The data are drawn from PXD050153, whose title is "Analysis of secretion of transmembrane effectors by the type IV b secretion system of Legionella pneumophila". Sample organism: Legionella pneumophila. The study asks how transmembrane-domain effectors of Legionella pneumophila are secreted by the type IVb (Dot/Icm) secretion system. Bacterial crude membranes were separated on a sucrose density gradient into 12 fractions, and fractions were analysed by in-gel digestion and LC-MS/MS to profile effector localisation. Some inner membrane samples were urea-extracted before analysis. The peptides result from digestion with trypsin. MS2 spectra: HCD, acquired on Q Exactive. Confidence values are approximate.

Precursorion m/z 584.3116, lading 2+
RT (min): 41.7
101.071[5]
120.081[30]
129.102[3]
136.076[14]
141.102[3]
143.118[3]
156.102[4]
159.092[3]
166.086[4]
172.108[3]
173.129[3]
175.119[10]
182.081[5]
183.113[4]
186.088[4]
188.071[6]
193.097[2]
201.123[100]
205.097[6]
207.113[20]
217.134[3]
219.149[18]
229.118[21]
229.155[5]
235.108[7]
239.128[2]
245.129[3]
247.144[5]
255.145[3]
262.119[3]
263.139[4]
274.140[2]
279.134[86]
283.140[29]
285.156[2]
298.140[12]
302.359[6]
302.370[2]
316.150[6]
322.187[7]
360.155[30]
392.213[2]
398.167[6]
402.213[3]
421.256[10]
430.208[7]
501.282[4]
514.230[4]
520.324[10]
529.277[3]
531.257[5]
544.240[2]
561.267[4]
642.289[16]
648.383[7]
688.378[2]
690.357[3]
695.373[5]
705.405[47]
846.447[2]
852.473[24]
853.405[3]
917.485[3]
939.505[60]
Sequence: DISFGQVVFR (near certain, 99%)
Mods: none
Monoisotopic mass: 1166.6084 Da
Error: +0.2 ppm
Share of listed intensity explained: 57%
Cleavages seen: 8 of 9
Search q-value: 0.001
Measured neutral mass: 1166.609 Da
Peak annotations: {"101.071": "Q immonium", "120.081": "F immonium", "175.119": "y1", "186.088": "internal GQ", "201.123": "a2", "205.097": "internal FG", "207.113": "internal SF-28", "219.149": "internal VF-28", "229.118": "b2", "235.108": "internal SF", "247.144": "internal VF", "285.156": "internal GQV", "298.140": "b3-18", "316.150": "b3", "322.187": "y2", "421.256": "y3", "520.324": "y4", "648.383": "y5", "688.378": "y6-17", "705.405": "y6", "852.473": "y7", "939.505": "y8"}